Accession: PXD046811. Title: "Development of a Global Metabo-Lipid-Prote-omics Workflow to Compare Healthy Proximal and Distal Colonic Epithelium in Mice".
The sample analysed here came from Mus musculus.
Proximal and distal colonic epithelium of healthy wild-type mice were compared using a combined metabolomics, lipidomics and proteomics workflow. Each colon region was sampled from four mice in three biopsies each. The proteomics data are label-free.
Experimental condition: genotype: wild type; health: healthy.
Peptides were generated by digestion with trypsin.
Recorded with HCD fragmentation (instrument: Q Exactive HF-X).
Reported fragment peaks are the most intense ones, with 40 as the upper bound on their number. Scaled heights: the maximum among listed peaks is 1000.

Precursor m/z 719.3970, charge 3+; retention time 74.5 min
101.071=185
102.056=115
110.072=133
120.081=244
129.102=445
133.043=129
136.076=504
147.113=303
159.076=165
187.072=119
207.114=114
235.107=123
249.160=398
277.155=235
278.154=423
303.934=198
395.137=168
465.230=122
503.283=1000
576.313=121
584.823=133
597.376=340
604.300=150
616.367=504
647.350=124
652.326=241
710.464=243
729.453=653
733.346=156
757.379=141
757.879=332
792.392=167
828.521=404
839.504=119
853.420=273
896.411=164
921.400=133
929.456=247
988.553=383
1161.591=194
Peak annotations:
147.113,y1 +K
503.283,y5
616.367,y6 +L
729.453,y7 +I
828.521,y8 +V
988.553,y9 +C(+57.02)
597.376,b5
710.464,b6 +I
839.504,b7 +E
584.823,b10 2+ +NNT
129.102,y1-H2O
120.081,b2-H2O 2+
576.313,b10-NH3 2+
159.076,internal SA
101.071,imm Q
102.056,imm E
133.043,imm C(cam)
Rank 1: KQQLVIENNTC(+57.02)VILPSATK
Estimated confidence: confident
Competing matches: nothing close
Modified residues: carbamidomethylation on C11 | Elemental formula: C93H162N26O30S | Calculated monoisotopic mass: 2155.1671 Da | Precursor error: +1.0 ppm | Share of listed intensity explained: 53%